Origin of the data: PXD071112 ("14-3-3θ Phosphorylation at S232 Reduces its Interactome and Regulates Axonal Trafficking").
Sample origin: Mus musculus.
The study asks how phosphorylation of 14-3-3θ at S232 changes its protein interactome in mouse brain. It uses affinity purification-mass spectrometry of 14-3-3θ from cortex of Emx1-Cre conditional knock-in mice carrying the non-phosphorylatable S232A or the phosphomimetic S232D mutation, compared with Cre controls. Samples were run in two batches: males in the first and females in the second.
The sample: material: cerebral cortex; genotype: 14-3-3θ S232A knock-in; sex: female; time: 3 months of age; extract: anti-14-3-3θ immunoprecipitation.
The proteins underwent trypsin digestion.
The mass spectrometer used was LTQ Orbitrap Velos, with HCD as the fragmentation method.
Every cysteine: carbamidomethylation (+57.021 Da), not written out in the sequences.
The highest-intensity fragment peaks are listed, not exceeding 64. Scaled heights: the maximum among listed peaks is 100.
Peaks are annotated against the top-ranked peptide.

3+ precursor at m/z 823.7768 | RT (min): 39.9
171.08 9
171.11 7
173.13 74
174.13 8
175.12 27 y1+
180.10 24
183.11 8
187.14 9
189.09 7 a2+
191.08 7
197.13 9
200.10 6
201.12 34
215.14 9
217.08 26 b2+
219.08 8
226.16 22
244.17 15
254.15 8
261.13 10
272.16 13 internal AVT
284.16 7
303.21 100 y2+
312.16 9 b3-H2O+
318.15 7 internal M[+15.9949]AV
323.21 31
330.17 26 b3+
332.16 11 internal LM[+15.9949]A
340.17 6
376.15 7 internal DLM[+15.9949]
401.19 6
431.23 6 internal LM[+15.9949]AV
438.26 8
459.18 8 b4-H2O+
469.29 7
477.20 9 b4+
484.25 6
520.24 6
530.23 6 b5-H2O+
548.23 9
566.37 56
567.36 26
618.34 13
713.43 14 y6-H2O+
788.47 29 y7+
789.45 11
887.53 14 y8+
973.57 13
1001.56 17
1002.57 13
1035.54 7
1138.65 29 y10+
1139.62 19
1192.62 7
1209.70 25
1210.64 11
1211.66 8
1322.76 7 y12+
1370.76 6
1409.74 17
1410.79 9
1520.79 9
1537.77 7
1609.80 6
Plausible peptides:
1) TDLM[+15.9949]AVTLAQSLAHNVGIISDKR - near certain, 99%
PTMs: oxidation on M4
Calculated mass: 2468.3057 Da
Bonds covered: 9 of 22
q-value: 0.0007
Source protein: Disintegrin and metalloproteinase domain-containing protein 22 (Adam22, Q9R1V6)